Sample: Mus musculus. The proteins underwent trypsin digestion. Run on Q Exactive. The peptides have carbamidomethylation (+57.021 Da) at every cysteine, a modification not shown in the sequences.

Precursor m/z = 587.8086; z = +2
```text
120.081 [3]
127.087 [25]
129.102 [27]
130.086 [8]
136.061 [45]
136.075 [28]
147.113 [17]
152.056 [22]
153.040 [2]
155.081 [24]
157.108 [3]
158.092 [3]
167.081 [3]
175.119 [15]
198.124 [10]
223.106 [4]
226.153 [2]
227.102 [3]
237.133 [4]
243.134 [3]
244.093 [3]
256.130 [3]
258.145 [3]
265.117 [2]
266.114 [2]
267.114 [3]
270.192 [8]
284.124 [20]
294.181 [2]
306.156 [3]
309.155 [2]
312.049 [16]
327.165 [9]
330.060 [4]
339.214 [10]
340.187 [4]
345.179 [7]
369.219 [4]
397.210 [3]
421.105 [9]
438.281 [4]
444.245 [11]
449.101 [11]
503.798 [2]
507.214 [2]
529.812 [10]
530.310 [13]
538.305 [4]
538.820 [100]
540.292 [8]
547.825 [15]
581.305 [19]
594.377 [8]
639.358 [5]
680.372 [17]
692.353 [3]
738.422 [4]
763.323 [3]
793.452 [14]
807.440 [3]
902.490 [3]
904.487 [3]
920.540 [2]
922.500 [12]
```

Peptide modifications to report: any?
Yes, report phosphorylation on S3.

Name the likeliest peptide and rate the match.
* RLS[+79.9663]VVGPPNR	confident

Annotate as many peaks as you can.
157.11 -> y1-H2O, 158.09 -> y1-NH3, 175.12 -> y1, 270.19 -> b2, 309.16 -> int PPN, 339.21 -> b3-H3PO4, 438.28 -> b4-H3PO4, 538.82 -> parent-H3PO4^2, 540.29 -> y5, 594.38 -> b6-H3PO4, 639.36 -> y6, 692.35 -> b6, 738.42 -> y7, 807.44 -> y8-H3PO4, 920.54 -> y9-H3PO4

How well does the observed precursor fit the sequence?
The mass error is +0.6 ppm, as the calculated m/z is 587.8083.

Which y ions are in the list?
y1, y5, y6 and y7.